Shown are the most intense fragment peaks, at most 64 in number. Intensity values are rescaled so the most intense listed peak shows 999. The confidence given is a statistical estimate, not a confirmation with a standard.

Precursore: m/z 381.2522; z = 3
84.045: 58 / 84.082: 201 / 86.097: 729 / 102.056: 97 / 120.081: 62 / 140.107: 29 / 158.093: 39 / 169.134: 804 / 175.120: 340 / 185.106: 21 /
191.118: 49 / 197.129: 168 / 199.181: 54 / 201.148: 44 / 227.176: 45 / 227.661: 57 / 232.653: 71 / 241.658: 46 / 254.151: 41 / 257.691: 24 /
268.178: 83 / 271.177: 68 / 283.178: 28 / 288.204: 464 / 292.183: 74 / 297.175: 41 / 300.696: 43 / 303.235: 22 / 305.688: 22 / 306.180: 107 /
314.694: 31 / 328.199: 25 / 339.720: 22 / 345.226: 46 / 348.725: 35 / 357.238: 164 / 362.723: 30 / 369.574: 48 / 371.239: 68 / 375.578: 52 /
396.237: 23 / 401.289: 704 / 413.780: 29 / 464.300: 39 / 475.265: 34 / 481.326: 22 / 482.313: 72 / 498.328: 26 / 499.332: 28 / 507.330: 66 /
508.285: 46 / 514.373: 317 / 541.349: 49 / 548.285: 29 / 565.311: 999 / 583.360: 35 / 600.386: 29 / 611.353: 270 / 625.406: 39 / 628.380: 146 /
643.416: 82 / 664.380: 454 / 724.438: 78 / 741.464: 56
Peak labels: 175.120 = y1; 288.204 = y2; 401.289 = y3; 201.148 = y3^2; 514.373 = y4; 257.691 = y4^2; 643.416 = y5; 507.330 = y8^2; 499.332 = b4; 628.380 = b5; 314.694 = b5^2; 741.464 = b6; 371.239 = b6^2; 158.093 = y1-NH3; 271.177 = y2-NH3; 625.406 = y5-H2O; 498.328 = y8-H2O^2; 268.178 = b2-NH3; 481.326 = b4-H2O; 482.313 = b4-NH3; 241.658 = b4-NH3^2; 611.353 = b5-NH3; 305.688 = b5-H2O^2; 306.180 = b5-NH3^2; 724.438 = b6-NH3; 362.723 = b6-NH3^2; 600.386 = a5; 375.578 = precursor-NH3^3; 199.181 = int LL-CO; 227.176 = int LL; 84.045 = imm E-H2O; 84.082 = imm K-NH3; 86.097 = imm L/I; 102.056 = imm E
Putative peptide: KRLTELLLR 99%
PTMs: none
Formula: C51H96N16O13
Calculated mass: 1140.7343 Da
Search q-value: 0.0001
Protein match: NADPH:adrenodoxin oxidoreductase, mitochondrial (FDXR, P22570)
Protein's organism: Homo sapiens
Neutral mass: 1140.735 Da
Stretches of unproven order: R2-T4

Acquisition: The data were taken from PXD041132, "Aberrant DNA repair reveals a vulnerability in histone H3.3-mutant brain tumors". The sample analysed here came from Homo sapiens. Sample details: strain: U2OS; material: cells (histone gel bands from total extract). Digestion protease: trypsin. Acquisition details: instrument Q Exactive HF, fragmentation HCD.